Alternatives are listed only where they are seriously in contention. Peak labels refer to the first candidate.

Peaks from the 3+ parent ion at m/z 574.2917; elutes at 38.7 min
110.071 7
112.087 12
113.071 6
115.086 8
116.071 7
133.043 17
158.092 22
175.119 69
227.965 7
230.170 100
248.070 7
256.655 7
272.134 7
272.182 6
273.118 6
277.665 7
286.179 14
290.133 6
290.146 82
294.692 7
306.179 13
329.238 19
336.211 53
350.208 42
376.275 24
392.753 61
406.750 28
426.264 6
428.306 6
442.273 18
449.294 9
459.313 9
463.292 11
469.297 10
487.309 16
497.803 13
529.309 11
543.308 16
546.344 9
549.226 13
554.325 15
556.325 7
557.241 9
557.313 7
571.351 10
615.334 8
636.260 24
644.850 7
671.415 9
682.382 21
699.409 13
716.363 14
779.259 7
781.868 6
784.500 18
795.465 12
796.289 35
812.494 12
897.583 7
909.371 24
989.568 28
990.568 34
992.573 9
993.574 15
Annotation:
- y1 +R, 175.119
- y2 +D, 290.146
- y5 +GSD, 549.226
- y6 +S, 636.260
- y7 +C(+57.02), 796.289
- y8 +L, 909.371
- b3 +(+229.16)-RGQ, 571.351
- b3++, 286.179
- b4 +Q, 699.409
- b4++, 350.208
- b5 +L, 812.494
- b5++, 406.750
- b6++ +L, 463.292
- b7++ +C(+57.02), 543.308
- b9++ +SG, 615.334
- b11++ +SD, 716.363
- y1-NH3, 158.092
- y2-H2O, 272.134
- y2-NH3, 273.118
- y7-NH3, 779.259
- b2-NH3, 426.264
- b3-NH3, 554.325
- b3-NH3++, 277.665
- b4-NH3, 682.382
- b5-NH3, 795.465
- a4, 671.415
- a5, 784.500
- internal C(+57.02)S, 248.070
- Imm-R-NH3, 112.087
- Imm-C(cam), 133.043
- cleaved tag, 230.170
Peptide call: (+229.16)-RGQQLLC(+57.02)SGSDDR
Probability correct: 0.99
Precursor mass error: +0.4 ppm
Bonds covered: 9 of 12
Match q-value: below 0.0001
Protein match: U5 small nuclear ribonucleoprotein 40 kDa protein (Dmel\CG3436, Q9VPL0)
Precursor neutral mass: 1719.853 Da
Order not shown by the fragments: R1-Q3, S10-D11

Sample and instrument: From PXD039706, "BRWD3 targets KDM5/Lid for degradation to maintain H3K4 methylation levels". The sample derives from Drosophila melanogaster. Sample conditions: material: embryos; time: 18-24 h after egg laying; extract: anti-HA immunoprecipitation; mixed conditions: BRWD3-HA IP and Oregon-R control IP, 3 replicates each. Digestion of the proteins employed trypsin. MS instrument: Orbitrap Fusion | fragmentation: HCD.